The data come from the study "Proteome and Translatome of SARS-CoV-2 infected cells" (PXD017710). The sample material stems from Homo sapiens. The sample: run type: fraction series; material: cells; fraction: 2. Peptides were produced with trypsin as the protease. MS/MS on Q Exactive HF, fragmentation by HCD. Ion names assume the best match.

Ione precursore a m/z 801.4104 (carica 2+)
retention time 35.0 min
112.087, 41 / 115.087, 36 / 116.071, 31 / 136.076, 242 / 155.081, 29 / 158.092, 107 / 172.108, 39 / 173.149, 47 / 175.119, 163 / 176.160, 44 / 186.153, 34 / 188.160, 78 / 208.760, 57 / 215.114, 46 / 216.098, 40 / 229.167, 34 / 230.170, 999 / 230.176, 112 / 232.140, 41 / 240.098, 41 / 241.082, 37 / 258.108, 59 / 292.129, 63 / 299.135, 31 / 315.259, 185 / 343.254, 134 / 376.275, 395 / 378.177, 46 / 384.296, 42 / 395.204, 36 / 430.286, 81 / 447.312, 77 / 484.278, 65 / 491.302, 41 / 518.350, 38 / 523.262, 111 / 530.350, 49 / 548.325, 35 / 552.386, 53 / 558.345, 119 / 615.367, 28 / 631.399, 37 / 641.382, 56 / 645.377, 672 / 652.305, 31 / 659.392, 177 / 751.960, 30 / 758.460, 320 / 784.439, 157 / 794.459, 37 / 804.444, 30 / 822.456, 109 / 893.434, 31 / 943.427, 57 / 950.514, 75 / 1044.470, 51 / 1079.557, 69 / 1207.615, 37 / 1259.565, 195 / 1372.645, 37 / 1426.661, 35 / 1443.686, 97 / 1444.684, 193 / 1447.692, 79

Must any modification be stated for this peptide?
Yes, namely a TMT 6/10/11-plex tag on the N-terminus and deamidation on Q7.

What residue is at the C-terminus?
Arginine, i.e. R.

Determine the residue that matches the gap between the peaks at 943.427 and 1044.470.
A gap of 101.043 fits threonine (T), residue mass 101.048.

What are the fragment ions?
y1 +R at 175.119, y2 +G at 232.140, y3 +Y at 395.204, y4 +Q at 523.262, y5 +Q(deam) at 652.305, y7 +YQ at 943.427, y8 +T at 1044.470, y10 +SQ at 1259.565, b1 +(tmt)-I at 343.254, b2 +S at 430.286, b3 +Q at 558.345, b4 +T at 659.392, b5 +Y at 822.456, b6 +Q at 950.514, b7 +Q(deam) at 1079.557, b8 +Q at 1207.615, y1-NH3 at 158.092, y2-NH3 at 215.114, y3-NH3 at 378.177, b4-H2O at 641.382, b5-H2O at 804.444, a1 at 315.259, a3 at 530.350, a4 at 631.399, a5 at 794.459, immonium R-NH3 at 112.087, immonium Y at 136.076, intact tag at 230.170

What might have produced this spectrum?
(tmt)-ISQTYQQ(deam)QYGR
Confidence: 99%

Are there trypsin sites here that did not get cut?
No missed cleavages.